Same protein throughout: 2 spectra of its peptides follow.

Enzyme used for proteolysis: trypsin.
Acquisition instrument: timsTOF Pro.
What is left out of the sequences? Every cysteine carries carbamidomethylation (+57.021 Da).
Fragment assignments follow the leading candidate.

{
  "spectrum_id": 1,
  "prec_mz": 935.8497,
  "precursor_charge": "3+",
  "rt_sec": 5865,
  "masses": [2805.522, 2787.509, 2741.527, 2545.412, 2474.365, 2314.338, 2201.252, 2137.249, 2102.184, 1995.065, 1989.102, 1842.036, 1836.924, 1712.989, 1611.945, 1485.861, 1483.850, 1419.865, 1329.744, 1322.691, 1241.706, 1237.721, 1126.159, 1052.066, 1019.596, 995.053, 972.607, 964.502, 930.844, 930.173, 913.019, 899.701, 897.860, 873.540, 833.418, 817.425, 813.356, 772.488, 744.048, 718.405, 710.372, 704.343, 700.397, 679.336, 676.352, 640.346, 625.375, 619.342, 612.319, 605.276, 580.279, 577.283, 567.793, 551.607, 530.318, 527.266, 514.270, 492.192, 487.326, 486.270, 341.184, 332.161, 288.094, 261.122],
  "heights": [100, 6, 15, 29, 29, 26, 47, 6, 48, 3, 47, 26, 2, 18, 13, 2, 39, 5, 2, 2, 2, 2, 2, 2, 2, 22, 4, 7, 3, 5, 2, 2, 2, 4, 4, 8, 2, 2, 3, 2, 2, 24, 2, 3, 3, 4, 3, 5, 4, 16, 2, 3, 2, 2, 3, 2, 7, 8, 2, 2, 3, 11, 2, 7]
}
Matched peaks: y4 at 487.326, y7 +TLA at 772.488, y8 +T at 873.540, y9 +V at 972.607, y14 at 1483.850, y15 +K at 1611.945, y16 +T at 1712.989, y17 +E at 1842.036, y18 +F at 1989.102, y18 2+ at 995.053, y19 +L at 2102.184, y20 +V at 2201.252, y21 +I at 2314.338, y22 +C at 2474.365, y23 +A at 2545.412, y24 2+ +L at 1329.744, b2 +M(+15.99)L at 261.122, b3 +A at 332.161, b4 +C at 492.192, b5 +I at 605.276, b6 +V at 704.343, b7 +L at 817.425, b8 +F at 964.502, b11 +ETK at 1322.691, b12 2+ +P at 710.372, y20-CH4SO at 2137.249, b6-CH4SO at 640.346, a5 at 577.283, a6 at 676.352, precursor-NH3 3+ at 930.173, precursor at 2805.522, CIVL internal at 486.270, PM(+15.99)GLV internal at 514.270
Putative peptide: M(+15.99)LACIVLFETKPPM(+15.99)GLVTTLANILK
Probability correct: 0.99

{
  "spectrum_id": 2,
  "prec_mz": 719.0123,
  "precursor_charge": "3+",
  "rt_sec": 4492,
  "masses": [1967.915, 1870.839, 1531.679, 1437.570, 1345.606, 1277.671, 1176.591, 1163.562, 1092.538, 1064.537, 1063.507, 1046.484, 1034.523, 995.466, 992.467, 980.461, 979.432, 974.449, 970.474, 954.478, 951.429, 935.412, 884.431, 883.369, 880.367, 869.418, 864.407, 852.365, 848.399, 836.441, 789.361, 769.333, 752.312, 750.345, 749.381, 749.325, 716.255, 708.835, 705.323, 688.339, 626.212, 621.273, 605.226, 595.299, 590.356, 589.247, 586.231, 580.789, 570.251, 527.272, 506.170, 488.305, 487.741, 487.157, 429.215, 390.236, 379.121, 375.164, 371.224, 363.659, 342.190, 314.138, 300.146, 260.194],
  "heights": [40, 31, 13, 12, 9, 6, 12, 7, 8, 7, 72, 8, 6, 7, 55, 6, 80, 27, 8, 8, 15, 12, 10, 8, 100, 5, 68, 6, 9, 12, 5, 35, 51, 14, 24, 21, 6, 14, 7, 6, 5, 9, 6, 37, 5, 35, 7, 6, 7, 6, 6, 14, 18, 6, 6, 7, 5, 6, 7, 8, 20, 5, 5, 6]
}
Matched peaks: y2 +LK at 260.194, y4 +VE at 488.305, y6 +CT at 749.381, y7 +D at 864.407, y8 +Q at 992.467, y9 +A at 1063.507, y10 +L at 1176.591, b3 +MPL at 342.190, b4 +S at 429.215, b5 +C at 589.247, b6 +Y at 752.312, b7 +Q at 880.367, b8 +V at 979.432, b9 +L at 1092.538, b10 +A at 1163.562, y3-H2O at 371.224, y8-H2O at 974.449, y8-H2O 2+ at 487.741, y9-NH3 at 1046.484, PLSCYQ internal at 749.325
Putative peptide: MPLSCYQVLAQDCTVELK
Probability correct: 0.99

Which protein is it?
Vitellogenin (LOC115192166, A0A674F724, Salmo trutta).